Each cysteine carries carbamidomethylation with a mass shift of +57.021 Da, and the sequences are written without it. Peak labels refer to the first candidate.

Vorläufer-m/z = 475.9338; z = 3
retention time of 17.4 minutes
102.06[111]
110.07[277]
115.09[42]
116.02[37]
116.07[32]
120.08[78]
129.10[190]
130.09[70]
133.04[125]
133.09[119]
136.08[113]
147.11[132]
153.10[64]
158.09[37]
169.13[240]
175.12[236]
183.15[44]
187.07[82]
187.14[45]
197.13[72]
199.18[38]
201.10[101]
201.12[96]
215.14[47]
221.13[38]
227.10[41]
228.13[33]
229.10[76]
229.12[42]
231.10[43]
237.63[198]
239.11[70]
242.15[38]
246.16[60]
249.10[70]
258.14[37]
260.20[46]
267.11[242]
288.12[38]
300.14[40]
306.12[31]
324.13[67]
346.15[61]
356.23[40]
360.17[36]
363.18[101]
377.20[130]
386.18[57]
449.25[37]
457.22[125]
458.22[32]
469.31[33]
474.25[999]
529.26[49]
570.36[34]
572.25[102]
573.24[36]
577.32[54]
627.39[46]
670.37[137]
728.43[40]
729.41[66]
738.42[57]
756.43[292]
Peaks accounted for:
102.06 E immonium
158.09 y1-NH3
169.13 PV-CO internal
175.12 y1
187.07 GE internal
187.14 LT-CO internal
197.13 PV internal
201.10 PM-CO internal
215.14 LT internal
227.10 EP internal
228.13 VQ internal
229.10 PM internal
229.12 y4-NH3++
237.63 y4++
242.15 QL internal
246.16 y2
288.12 TGE internal
300.14 PMA internal
356.23 b3
360.17 y3-NH3
377.20 y3
457.22 y4-NH3
469.31 b4
474.25 y4
570.36 b5
627.39 b6
670.37 y6
728.43 a7
738.42 b7-H2O
756.43 b7
Likeliest peptide: KVQLTGEPVPMAR - confident, 99%
Mods: none
Theoretical neutral mass: 1424.7810 Da
Mass error: -1.0 ppm
Matched intensity: 57%
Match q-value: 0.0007
Protein match: Poliovirus receptor (PVR, P15151)
Protein positions: 153-165
Observed mass: 1424.780 Da
Cleavage: one end was not made by the enzyme

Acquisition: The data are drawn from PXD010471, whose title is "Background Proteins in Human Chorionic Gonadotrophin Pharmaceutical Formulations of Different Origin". Source organism: Homo sapiens. Peptides were produced with trypsin as the protease. Mass spectrometer: Q Exactive. Fragmentation method: HCD.